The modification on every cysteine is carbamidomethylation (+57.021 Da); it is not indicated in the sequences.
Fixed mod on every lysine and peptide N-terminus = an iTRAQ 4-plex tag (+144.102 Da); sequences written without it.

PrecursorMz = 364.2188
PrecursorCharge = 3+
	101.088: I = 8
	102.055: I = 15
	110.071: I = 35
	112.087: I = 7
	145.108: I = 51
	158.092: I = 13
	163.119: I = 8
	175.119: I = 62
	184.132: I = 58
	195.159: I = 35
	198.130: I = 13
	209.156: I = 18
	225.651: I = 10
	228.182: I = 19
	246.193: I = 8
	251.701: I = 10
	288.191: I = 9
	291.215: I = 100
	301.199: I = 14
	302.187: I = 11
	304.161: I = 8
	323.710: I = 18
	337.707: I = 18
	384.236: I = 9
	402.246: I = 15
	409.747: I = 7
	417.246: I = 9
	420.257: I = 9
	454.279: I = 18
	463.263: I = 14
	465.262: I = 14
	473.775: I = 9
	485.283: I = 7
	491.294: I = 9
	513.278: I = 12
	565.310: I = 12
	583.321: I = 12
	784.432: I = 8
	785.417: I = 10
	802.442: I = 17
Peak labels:
- E immonium, 102.06
- R-NH3 immonium, 112.09
- tag ion, 145.11
- y1-NH3, 158.09
- y1, 175.12
- y2, 304.16
- b4²⁺, 337.71
- y3, 417.25
Proposed peptide: LPRYLER
Conf.: tentative, 60%
Observed mass: 1089.635 Da

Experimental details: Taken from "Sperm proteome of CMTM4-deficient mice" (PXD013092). Species: Mus musculus. The sample: material: sperm; itraq mix: Cmtm4 knockout and wild type. Protein digestion was performed with trypsin. Mass spectrometer used: Q Exactive.